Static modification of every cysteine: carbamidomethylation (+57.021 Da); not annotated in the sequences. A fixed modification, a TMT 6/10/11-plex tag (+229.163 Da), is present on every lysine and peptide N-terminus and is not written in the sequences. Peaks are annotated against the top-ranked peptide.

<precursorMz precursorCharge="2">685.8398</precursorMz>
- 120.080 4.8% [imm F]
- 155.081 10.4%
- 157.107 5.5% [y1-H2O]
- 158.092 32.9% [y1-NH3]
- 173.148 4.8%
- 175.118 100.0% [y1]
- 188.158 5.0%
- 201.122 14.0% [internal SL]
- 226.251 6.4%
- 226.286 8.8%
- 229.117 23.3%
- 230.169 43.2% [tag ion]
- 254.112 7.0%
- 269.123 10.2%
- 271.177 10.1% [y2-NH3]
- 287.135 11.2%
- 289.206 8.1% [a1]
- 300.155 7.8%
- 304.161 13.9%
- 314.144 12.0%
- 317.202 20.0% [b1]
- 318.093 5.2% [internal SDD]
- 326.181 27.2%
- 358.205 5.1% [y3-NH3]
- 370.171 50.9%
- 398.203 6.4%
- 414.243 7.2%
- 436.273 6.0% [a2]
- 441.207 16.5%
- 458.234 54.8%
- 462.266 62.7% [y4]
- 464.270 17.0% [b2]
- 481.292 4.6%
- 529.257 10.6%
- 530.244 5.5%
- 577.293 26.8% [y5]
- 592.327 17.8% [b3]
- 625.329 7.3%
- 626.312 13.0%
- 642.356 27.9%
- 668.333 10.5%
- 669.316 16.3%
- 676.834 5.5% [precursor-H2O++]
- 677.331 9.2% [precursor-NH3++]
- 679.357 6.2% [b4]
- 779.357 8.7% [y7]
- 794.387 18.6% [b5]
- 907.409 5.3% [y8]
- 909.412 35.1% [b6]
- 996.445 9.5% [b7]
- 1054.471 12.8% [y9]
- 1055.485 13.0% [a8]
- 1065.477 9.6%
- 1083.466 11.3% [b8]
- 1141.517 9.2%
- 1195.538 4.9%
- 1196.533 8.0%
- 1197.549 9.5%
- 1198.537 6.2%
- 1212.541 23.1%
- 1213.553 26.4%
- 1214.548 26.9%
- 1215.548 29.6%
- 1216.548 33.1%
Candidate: SFQSDDSSLR
Posterior probability: 99%
Also possible: none found
Modifications: only the fixed ones | Elemental formula: C54[13C]4H92N15[15N]O22 | Calculated monoisotopic mass: 1369.6677 Da | Precursor mass error: -1.9 ppm | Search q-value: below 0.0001 | Protein: Mis18-binding protein 1 (MIS18BP1, Q6P0N0) | Protein's organism: Homo sapiens | Precursor neutral mass: 1369.665 Da | Order not shown by the fragments: none

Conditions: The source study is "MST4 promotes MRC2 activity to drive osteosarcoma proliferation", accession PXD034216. The material is from Homo sapiens. Experimental condition: strain: SaOS-2; material: osteosarcoma cells; tmt mix: MST4 overexpression and empty vector control, three replicates each. The protein sample was treated with trypsin for digestion. These are HCD spectra acquired on Orbitrap Fusion.